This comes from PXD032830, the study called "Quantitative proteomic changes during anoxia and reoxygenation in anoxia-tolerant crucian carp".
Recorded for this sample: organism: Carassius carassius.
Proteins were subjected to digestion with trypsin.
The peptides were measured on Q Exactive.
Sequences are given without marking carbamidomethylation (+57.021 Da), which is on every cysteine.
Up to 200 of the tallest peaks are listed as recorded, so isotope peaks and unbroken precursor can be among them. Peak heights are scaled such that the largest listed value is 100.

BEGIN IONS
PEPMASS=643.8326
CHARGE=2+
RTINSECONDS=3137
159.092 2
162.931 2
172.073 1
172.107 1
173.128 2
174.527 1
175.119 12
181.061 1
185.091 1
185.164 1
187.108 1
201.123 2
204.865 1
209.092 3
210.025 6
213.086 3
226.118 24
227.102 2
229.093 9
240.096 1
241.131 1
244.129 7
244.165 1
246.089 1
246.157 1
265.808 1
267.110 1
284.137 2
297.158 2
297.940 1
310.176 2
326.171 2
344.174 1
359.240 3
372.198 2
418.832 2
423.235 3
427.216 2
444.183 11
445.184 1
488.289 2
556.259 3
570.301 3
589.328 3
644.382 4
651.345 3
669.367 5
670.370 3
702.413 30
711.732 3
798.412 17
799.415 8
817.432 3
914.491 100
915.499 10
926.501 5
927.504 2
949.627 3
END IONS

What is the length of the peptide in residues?
Length: 11 residues.

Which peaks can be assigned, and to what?
y1 = 175.119 | int. PD-CO = 185.091 | int. PD = 213.086 | int. DK = 244.129 | y2 = 246.157 | int. PDL = 326.171 | y3 = 359.240 | int. PDLT = 427.216 | y4 = 488.289 | int. PDLTE = 556.259 | y10-H2O 2+ = 570.301 | y5 = 589.328 | y6 = 702.413 | y7 = 817.432 | y8 = 914.491 | y8 isotope = 915.499

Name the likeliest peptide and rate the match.
(+42.01)-SDKPDLTEIAR (confidence 99%)